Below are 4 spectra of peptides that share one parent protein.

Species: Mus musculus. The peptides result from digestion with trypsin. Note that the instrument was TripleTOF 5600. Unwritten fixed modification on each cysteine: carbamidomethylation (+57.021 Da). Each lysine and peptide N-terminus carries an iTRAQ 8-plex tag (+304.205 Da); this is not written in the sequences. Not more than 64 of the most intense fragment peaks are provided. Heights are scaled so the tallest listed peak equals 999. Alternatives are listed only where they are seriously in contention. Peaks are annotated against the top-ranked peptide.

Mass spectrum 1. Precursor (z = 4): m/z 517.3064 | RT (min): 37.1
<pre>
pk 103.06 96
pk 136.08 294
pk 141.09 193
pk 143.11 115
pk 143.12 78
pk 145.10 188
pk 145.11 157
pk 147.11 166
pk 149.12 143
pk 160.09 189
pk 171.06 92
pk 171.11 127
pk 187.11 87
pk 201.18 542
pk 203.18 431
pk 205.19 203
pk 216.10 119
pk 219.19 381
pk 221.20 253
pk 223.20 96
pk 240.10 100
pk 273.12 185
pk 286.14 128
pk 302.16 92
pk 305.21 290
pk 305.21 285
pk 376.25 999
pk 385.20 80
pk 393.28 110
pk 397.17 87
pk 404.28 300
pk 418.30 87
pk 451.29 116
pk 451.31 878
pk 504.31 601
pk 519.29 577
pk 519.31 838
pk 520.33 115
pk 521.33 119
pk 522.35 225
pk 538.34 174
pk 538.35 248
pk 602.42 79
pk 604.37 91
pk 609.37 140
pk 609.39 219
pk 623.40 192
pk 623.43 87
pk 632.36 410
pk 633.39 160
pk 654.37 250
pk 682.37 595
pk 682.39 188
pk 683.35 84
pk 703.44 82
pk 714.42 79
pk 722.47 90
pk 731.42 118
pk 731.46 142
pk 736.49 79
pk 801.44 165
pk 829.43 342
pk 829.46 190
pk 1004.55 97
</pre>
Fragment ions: [(273.12, "SQG internal"), (305.21, "intact tag"), (376.25, "b1"), (385.20, "GLDV internal"), (451.31, "y1"), (504.31, "b2"), (522.35, "y2"), (604.37, "a3"), (623.40, "y3"), (632.36, "b3"), (731.42, "b4"), (736.49, "y4"), (801.44, "b5-NH3")]
Suggested sequence: AQQVSQGLDVLTAK
Match probability: 99%

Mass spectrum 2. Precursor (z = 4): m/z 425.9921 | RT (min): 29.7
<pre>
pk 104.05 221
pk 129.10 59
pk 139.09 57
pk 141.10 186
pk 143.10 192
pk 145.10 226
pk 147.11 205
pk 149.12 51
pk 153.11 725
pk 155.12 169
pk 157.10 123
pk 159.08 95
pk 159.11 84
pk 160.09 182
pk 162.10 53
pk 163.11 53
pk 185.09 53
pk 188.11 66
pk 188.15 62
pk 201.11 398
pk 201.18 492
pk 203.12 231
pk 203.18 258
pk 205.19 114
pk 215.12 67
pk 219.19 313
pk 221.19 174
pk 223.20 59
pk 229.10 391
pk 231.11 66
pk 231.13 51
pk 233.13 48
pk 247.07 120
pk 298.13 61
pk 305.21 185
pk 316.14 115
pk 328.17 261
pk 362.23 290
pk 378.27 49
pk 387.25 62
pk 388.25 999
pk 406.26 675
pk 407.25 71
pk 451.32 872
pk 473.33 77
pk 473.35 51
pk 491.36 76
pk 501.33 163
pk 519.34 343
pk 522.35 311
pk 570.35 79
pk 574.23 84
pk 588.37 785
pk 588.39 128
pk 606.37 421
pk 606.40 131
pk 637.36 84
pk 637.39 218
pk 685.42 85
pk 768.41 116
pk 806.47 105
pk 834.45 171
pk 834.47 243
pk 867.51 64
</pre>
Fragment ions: [(104.05, "Imm-M"), (305.21, "intact tag"), (378.27, "a1"), (406.26, "b1"), (451.32, "y1"), (491.36, "a2"), (501.33, "b2-H2O"), (519.34, "b2"), (522.35, "y2"), (574.23, "PMVMD internal"), (588.37, "b3-H2O"), (606.37, "b3"), (637.39, "y3"), (685.42, "b4-H2O"), (768.41, "y4"), (806.47, "a5"), (834.47, "b5")]
Suggested sequence: TISPMVMDAK
Match probability: 99%

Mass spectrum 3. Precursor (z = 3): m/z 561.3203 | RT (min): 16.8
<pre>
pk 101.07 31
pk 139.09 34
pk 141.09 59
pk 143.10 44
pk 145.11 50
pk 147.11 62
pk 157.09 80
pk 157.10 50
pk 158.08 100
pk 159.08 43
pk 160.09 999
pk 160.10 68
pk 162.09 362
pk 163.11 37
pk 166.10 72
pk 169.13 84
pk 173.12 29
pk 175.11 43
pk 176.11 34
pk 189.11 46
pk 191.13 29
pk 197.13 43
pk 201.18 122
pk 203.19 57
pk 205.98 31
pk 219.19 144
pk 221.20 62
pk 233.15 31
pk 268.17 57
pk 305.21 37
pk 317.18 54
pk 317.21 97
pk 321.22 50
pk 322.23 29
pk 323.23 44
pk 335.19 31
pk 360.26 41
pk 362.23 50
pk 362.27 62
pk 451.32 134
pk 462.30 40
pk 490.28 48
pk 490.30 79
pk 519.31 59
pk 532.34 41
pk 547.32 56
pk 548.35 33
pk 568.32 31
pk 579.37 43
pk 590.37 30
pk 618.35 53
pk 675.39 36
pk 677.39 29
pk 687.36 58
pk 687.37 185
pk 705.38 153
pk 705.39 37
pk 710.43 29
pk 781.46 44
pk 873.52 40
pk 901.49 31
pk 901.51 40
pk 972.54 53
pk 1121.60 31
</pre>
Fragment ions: [(101.07, "Imm-Q"), (268.17, "PVA internal"), (305.21, "intact tag"), (362.23, "b1"), (451.32, "y1"), (462.30, "a2"), (490.30, "b2"), (519.31, "a3"), (547.32, "b3"), (568.32, "y8 2+"), (579.37, "y2"), (618.35, "b4"), (677.39, "a5"), (687.37, "b5-H2O"), (705.38, "b5"), (710.43, "y3"), (781.46, "y4"), (873.52, "a7"), (901.51, "b7"), (972.54, "b8")]
Suggested sequence: GQGASPVAMQK
Match probability: 99%

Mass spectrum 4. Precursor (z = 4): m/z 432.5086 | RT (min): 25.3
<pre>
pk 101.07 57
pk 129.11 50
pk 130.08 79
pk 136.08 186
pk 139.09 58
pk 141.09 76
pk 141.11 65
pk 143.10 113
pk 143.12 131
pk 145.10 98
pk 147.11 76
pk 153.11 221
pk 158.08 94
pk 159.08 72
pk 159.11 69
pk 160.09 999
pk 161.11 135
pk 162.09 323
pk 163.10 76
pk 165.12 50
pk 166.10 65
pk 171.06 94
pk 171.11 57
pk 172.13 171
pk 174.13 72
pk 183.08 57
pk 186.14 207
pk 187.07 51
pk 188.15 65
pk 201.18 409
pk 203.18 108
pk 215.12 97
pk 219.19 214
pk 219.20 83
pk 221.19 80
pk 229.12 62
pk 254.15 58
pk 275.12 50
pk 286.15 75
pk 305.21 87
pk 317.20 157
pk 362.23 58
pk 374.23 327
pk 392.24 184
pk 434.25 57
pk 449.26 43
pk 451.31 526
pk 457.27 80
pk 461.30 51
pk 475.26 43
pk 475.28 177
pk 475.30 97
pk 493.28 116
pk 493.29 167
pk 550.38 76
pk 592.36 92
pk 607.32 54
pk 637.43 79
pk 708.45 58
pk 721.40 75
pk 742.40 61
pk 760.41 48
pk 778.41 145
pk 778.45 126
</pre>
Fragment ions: [(101.07, "Imm-Q"), (392.24, "b1"), (451.31, "y1"), (475.28, "b2-H2O"), (475.30, "y6 2+"), (493.29, "b2"), (550.38, "y2"), (592.36, "b3"), (637.43, "y3"), (708.45, "y4"), (721.40, "b4"), (760.41, "b5-H2O"), (778.41, "b5")]
Suggested sequence: STVEGIQASVK
Match probability: 99%

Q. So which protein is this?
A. Vinculin (Vcl, Q64727).

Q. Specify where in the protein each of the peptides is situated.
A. GQGASPVAMQK (342-352), AQQVSQGLDVLTAK (353-366), STVEGIQASVK (656-666), TISPMVMDAK (793-802).

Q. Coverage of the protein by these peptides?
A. 4% of the protein: 46 of 1066 residues.